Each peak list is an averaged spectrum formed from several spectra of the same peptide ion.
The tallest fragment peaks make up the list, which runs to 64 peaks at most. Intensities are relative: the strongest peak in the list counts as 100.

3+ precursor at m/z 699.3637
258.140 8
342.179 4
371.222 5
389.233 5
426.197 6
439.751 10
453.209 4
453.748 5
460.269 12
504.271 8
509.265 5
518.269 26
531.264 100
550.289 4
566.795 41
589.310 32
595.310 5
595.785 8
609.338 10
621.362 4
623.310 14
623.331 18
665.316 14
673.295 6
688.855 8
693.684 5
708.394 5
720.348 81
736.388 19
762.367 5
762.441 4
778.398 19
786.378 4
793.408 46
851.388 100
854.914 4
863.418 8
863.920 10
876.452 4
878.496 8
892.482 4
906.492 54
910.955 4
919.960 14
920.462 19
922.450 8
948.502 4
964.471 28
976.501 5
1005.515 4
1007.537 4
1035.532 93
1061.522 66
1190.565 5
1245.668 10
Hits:
1. SGLIDHLGIEPLMMEALEK	very strong
Modifications: none
Molecular formula: C92H154N22O29S2
Intensity explained: 89%
Backbone bonds with an ion: 15 of 18
Residues whose order the peaks leave open: S1-G2, D5-H6, E18-K19
Fragment assignments: 258.140 b3+, 342.179 PLM internal, 371.222 b4+, 389.233 y3+, 426.197 y7++, 453.748 b9++, 460.269 y4+, 509.265 b10-H2O++, 518.269 b10++, 531.264 y9++, 566.795 b11++, 589.310 y5+, 595.310 a6+, 595.785 y10++, 623.310 b6+, 623.331 b12++, 673.295 PLMMEA internal, 688.855 b13++, 693.684 precursor-NH3+++, 708.394 a7+, 720.348 y6+, 736.388 b7+, 793.408 b8+, 851.388 y7+, 863.418 y15++, 863.920 y15++ isotope, 878.496 a9+, 906.492 b9+, 910.955 b17++, 919.960 y16++, 920.462 y16++ isotope, 964.471 y8+, 976.501 y17++, 1007.537 a10+, 1035.532 b10+, 1061.522 y9+, 1190.565 y10+, 1245.668 b12+

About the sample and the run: The sample material stems from Zea mays. Which fragmentation method? CID.